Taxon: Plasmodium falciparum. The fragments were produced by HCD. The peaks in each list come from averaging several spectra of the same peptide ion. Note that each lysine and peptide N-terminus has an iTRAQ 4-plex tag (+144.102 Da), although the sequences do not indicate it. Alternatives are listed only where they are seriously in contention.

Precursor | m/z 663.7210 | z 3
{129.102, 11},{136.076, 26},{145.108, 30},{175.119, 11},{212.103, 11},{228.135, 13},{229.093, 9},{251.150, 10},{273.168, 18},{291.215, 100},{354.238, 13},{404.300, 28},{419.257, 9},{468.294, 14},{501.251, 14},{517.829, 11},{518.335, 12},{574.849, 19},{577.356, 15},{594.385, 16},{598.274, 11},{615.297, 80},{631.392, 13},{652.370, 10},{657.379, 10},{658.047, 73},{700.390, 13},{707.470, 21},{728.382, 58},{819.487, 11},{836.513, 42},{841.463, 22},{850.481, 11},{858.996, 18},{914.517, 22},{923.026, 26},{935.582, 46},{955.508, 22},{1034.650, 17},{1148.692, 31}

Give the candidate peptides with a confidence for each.
QNNNLLNVVEIFRK, very strong

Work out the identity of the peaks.
| m/z | ion |
|---|---|
| 145.108 | tag ion |
| 228.135 | internal NL |
| 229.093 | internal NN |
| 273.168 | b1 |
| 291.215 | y1 |
| 354.238 | y4^2 |
| 468.294 | y6^2 |
| 501.251 | b3 |
| 517.829 | y7^2 |
| 518.335 | y7^2 iso1 |
| 574.849 | y8^2 |
| 577.356 | y3-NH3 |
| 594.385 | y3 |
| 598.274 | b4-NH3 |
| 615.297 | b4 |
| 631.392 | y9^2 |
| 658.047 | p-NH3^3 |
| 700.390 | a5 |
| 707.470 | y4 |
| 728.382 | b5 |
| 819.487 | y5-NH3 |
| 836.513 | y5 |
| 841.463 | b6 |
| 850.481 | y13-NH3^2 |
| 858.996 | y13^2 |
| 935.582 | y6 |
| 955.508 | b7 |
| 1034.650 | y7 |
| 1148.692 | y8 |

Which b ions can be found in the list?
b1, b3, b4, b5, b6 and b7.

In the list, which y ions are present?
y1, y3, y4, y5, y6, y7, y8, y9 and y13.

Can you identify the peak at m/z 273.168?
The signal at m/z 273.168 is annotated b1: the first residue (Q), charge 1+.